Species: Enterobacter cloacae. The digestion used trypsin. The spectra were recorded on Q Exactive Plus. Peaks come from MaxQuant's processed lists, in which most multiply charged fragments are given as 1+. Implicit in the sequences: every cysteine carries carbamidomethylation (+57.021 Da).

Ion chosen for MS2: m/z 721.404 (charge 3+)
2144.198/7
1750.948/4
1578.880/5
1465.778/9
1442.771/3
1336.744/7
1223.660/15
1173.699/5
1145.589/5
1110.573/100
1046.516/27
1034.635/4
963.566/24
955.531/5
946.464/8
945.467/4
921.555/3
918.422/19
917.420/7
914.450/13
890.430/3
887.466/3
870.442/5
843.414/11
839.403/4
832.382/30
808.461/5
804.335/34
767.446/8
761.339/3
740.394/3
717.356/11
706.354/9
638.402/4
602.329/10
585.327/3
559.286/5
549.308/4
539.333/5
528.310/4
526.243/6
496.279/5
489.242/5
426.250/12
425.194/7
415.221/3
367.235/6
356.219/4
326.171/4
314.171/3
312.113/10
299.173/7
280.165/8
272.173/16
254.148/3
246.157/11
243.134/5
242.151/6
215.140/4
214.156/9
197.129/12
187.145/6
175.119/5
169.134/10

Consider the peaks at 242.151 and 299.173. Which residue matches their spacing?
The spacing comes out at 57.022. That corresponds to glycine (G), residue mass 57.021.

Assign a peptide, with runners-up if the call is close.
QLGITALELLPVAHFASEPR (very strong)

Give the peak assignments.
{"y1": 175.119, "y2": 272.173, "y5": 559.286, "y6": 706.354, "y7": 843.414, "y8": 914.450, "y10": 1110.573, "y11": 1223.660, "y12": 1336.744, "y13": 1465.778, "y14": 1578.880, "y16": 1750.948, "b2": 242.151, "b3": 299.173, "b5-NH3": 496.279, "b8-H2O": 808.461, "b10-H2O": 1034.635, "a2": 214.156, "internal-ALE": 314.171, "internal-LEL": 356.219, "internal-TALE": 415.221}

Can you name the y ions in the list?
y1, y2, y5, y6, y7, y8, y10, y11, y12, y13, y14 and y16.

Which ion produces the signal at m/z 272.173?
At m/z 272.173 the ion is y2, which denotes the last 2 residues (PR), charge 1+.

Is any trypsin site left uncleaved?
No site was missed.

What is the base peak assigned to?
m/z 1110.573 is assigned as y10, that is, the last 10 residues (PVAHFASEPR), charge 1+.